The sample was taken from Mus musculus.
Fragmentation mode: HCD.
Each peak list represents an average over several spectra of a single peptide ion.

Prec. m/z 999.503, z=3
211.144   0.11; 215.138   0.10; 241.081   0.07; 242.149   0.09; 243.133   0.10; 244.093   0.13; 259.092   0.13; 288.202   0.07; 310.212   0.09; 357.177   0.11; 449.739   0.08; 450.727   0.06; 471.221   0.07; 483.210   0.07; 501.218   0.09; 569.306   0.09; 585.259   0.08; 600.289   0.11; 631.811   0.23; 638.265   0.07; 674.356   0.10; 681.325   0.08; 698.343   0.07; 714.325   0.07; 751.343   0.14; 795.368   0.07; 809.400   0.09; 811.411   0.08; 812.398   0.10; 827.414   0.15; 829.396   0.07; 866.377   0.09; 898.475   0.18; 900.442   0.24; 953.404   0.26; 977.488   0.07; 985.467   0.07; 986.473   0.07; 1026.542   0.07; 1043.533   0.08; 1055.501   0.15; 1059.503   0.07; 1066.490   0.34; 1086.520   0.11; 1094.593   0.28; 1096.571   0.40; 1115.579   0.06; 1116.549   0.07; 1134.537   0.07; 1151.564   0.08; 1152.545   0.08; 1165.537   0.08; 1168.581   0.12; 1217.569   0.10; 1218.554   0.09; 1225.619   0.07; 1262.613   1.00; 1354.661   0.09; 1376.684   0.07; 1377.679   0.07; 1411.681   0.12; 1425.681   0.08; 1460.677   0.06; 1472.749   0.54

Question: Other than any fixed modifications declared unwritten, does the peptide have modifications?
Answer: Yes, the peptide bears carbamidomethylation on C22.

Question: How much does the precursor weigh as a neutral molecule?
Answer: It comes to 2995.487 Da, via (m/z − 1.00728) × 3.

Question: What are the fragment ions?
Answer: 638.265 is y5+ | 751.343 is y6+ +L | 866.377 is y7+ +D | 953.404 is y8+ +S | 1066.490 is y9+ +L | 1262.613 is y11+ +PV | 631.811 is y11++ | 1472.749 is y13+ +PI | 1377.679 is y24++ | 243.133 is b2+ +EL | 501.218 is b4+ +EE | 600.289 is b5+ +V | 714.325 is b6+ +N | 827.414 is b7+ +L | 1055.501 is b9+ +NN | 1168.581 is b10+ +I | 1411.681 is b12+ +QD | 483.210 is b4-H2O+ | 809.400 is b7-H2O+ | 1151.564 is b10-NH3+ | 215.138 is a2+ | 211.144 is internal IP | 241.081 is internal EE-H2O | 242.149 is internal IQ | 244.093 is internal QD | 259.092 is internal EE | 310.212 is internal IPV | 357.177 is internal IQD | 471.221 is internal NIQD

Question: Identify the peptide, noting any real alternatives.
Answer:
  ELEEVNLNNIQDIPIPVLSDLC[Carbamidomethyl]EAMK | very strong

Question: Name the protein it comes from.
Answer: Tropomodulin-4 (Tmod4, Q9JLH8), residues 196 to 221.